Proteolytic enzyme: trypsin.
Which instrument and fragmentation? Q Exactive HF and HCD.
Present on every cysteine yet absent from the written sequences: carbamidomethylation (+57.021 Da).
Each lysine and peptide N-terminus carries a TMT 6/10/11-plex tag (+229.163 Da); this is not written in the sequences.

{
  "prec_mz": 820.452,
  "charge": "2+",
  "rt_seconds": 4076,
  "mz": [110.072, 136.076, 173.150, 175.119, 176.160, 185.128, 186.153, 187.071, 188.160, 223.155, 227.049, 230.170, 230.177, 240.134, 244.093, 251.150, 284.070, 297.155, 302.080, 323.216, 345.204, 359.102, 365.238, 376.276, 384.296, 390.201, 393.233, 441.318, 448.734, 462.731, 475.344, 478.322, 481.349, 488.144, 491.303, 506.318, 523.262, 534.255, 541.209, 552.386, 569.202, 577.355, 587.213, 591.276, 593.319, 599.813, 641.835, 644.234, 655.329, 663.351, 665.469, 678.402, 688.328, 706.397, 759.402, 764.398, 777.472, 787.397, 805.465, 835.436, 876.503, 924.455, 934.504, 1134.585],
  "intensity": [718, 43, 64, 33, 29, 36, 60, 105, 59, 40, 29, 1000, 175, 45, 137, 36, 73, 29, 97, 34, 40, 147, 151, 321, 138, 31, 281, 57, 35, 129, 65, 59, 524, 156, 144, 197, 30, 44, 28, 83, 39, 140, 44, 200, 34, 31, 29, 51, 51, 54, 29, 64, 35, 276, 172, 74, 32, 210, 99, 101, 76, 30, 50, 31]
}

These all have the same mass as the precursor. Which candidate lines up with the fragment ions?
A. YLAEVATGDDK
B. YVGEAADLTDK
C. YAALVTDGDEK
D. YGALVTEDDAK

Option: A; peptide: YLAEVATGDDK. The b and y ions that match come to 13 for A, 3 for B, 2 for C and 2 for D.

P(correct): 99%
Fragment matches: cleaved tag at 230.170; y1 at 376.276; b1 at 393.233; b4 at 706.397; b2 at 506.318; a1 at 365.238; y2 at 491.303; b3 at 577.355; y6 at 835.436; b5 at 805.465; b6 at 876.503; y5 at 764.398; a4 at 678.402; a2 at 478.322; y4 at 663.351; y7 at 934.504; Y immonium at 136.076; a5 at 777.472; y9 at 1134.585